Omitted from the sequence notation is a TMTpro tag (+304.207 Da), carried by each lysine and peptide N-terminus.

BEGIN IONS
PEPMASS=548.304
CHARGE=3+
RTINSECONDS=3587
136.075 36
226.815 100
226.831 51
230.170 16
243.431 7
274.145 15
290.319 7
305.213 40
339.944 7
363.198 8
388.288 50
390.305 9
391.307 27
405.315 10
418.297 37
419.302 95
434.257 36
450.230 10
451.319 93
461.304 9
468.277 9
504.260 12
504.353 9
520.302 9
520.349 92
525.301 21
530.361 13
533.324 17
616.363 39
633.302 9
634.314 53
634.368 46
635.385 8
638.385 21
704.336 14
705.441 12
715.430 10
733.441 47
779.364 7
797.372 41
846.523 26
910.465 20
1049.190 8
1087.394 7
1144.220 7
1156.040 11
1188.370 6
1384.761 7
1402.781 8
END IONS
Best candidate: EVTVLYSPSSTR
P(correct): 99%
Other contenders: n/a
Theoretical neutral mass: 1641.8898 Da; Cleavages seen: 9 of 11; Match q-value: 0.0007
Peak labels:
* 363.20 = y3
* 450.23 = y4
* 274.15 = y5 2+
* 634.31 = y6
* 797.37 = y7
* 910.47 = y8
* 434.26 = b1
* 533.32 = b2
* 634.37 = b3
* 733.44 = b4
* 846.52 = b5
* 779.36 = y7-H2O
* 616.36 = b3-H2O
* 715.43 = b4-H2O
* 705.44 = a4
* 136.08 = immonium Y
* 305.21 = intact tag

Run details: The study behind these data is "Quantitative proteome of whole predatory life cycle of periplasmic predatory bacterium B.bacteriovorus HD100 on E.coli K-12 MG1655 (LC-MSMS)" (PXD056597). The sample under study is from Bdellovibrio bacteriovorus HD100. The sample: strain: HD100 and K-12 MG1655; material: cell pellet; genotype: wild type; medium: Ca/HEPES buffer. enzyme=trypsin. Mass spectrometer: Orbitrap Fusion Lumos.